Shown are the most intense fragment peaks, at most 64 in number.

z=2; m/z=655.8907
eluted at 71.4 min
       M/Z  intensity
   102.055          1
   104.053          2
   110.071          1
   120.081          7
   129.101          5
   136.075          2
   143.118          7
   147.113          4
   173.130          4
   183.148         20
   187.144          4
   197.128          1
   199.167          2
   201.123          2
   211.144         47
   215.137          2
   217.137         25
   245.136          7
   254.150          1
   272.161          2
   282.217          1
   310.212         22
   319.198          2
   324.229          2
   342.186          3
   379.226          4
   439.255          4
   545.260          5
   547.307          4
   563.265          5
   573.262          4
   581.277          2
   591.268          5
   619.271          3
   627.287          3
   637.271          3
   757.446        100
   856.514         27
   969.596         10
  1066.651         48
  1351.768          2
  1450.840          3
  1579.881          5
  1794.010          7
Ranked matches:
1. MLPLVPLLDATK (very strong)
PTMs: none
Mass error: -0.8 ppm
Bond coverage: 7 of 11
Precursor neutral mass: 1309.767 Da
Order not shown by the fragments: M1-L2, P6-L7, L8-D9, A10-T11
Annotated peaks:
m/z 104.053: Imm-M
m/z 129.101: y1-18
m/z 147.113: y1
m/z 183.148: internal-LP-28
m/z 197.128: internal-VP
m/z 211.144: internal-LP
m/z 217.137: a2
m/z 310.212: internal-PLV
m/z 319.198: y3
m/z 324.229: internal-LPL
m/z 342.186: b3
m/z 379.226: y7^2
m/z 439.255: internal-PLLD
m/z 547.307: y5
m/z 757.446: y7
m/z 856.514: y8
m/z 969.596: y9
m/z 1066.651: y10

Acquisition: Cleaved with trypsin.